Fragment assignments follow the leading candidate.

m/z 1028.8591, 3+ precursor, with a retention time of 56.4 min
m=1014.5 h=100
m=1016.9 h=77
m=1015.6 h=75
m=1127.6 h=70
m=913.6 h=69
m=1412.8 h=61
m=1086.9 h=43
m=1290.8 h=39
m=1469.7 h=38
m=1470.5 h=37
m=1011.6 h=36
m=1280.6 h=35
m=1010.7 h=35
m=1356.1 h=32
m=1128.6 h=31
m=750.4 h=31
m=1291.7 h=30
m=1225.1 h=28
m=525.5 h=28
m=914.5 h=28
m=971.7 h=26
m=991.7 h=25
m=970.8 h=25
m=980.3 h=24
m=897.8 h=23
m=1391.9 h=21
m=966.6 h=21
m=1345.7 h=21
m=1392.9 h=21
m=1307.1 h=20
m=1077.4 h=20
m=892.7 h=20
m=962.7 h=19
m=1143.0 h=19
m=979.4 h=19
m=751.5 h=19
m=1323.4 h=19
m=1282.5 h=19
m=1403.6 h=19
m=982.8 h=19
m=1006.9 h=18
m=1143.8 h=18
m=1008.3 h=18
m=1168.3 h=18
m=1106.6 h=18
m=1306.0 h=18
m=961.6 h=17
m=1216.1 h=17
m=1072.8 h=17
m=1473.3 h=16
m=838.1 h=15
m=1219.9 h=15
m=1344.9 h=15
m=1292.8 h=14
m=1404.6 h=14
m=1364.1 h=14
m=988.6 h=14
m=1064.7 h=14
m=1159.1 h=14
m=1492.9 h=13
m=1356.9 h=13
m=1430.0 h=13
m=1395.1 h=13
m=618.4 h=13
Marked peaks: 525.5 [b5], 618.4 [y5-H2O], 750.4 [y6], 913.6 [y7], 914.5 [y7 M+1], 970.8 [b17-H2O^2], 979.4 [b17^2], 1011.6 [b9-H2O], 1014.5 [y8], 1015.6 [y8 M+1], 1086.9 [b19^2], 1127.6 [y9], 1128.6 [y9 M+1], 1168.3 [b20^2], 1216.1 [b21-H2O^2], 1225.1 [b21^2], 1280.6 [y21^2], 1290.8 [y10], 1291.7 [y10 M+1], 1345.7 [b12-NH3], 1356.1 [b23^2], 1412.8 [b24^2], 1469.7 [b25^2], 1492.9 [y12]
Assignment: KLLGLPEDYLYGQ(+0.98)TTTYLTYNDFINK (very likely, 85%) / other (long shot, 15%)
Modifications: deamidation on Q13 | Theoretical neutral mass: 3083.5379 Da | Species: Homo sapiens | Precursor neutral mass: 3083.555 Da | Order not fixed by the main ion series: K1-L5, P6-T14, D22-F23

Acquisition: The sample is from Homo sapiens. Sample conditions: strain: HEK293 (protein source); material: recombinant deubiquitinated TOP2B protein, gel band; method: nano C18 LC-MS/MS, LTQ-Orbitrap Velos Pro, CID top-10. Proteins were subjected to digestion with trypsin. Peptide fragmentation: CID. Expect fragment mass errors of up to 0.5 m/z.